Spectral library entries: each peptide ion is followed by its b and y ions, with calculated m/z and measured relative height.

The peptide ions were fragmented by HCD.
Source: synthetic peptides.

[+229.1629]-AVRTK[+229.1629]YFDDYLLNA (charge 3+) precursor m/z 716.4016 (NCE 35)
<peaks>
picco 204.098: 172 y2
picco 301.207: 20 b1
picco 317.182: 30 y3
picco 400.276: 10 b2
picco 507.845: 10 b5^2+
picco 662.911: 20 b7^2+
picco 720.424: 192 b8^2+
picco 777.938: 1000 b9^2+
picco 859.469: 697 b10^2+
picco 916.011: 414 b11^2+
picco 972.553: 81 b12^2+
</peaks>

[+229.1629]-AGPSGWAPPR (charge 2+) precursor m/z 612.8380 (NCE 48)
<peaks>
picco 175.119: 758 y1
picco 272.172: 273 y2
picco 301.207: 651 b1
picco 358.229: 561 b2
picco 369.224: 758 y3
picco 440.262: 227 y4
picco 455.282: 45 b3
picco 542.314: 303 b4
picco 599.335: 1000 b5
picco 626.341: 45 y5
picco 683.362: 91 y6
picco 770.394: 45 y7
picco 785.414: 364 b6
picco 856.451: 136 b7
picco 867.447: 61 y8
picco 924.469: 106 y9
</peaks>

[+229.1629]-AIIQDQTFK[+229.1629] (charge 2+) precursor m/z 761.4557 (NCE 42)
<peaks>
picco 301.207: 1000 b1
picco 376.276: 350 y1
picco 414.291: 790 b2
picco 523.344: 220 y2
picco 527.375: 280 b3
picco 624.392: 140 y3
picco 655.434: 110 b4
picco 770.461: 260 b5
picco 867.477: 100 y5
picco 898.520: 80 b6
picco 995.536: 70 y6
picco 999.567: 40 b7
picco 1108.620: 50 y7
picco 1221.704: 30 y8
</peaks>

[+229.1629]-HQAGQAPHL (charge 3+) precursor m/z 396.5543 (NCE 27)
<peaks>
picco 132.102: 40 y1
picco 184.118: 120 b1^2+
picco 248.147: 960 b2^2+
picco 269.161: 300 y2
picco 283.158: 20 y5^2+
picco 283.666: 360 b3^2+
picco 311.669: 20 y6^2+
picco 312.177: 140 b4^2+
picco 366.214: 500 y3
picco 367.229: 1000 b1
picco 376.206: 360 b5^2+
picco 411.217: 30 y8^2+
picco 411.725: 500 b6^2+
picco 437.251: 180 y4
picco 460.251: 40 b7^2+
picco 495.288: 160 b2
picco 528.780: 30 b8^2+
picco 565.309: 40 y5
picco 566.325: 50 b3
picco 622.331: 390 y6
picco 623.346: 220 b4
picco 693.368: 210 y7
picco 751.405: 20 b5
picco 821.426: 20 y8
picco 822.442: 80 b6
</peaks>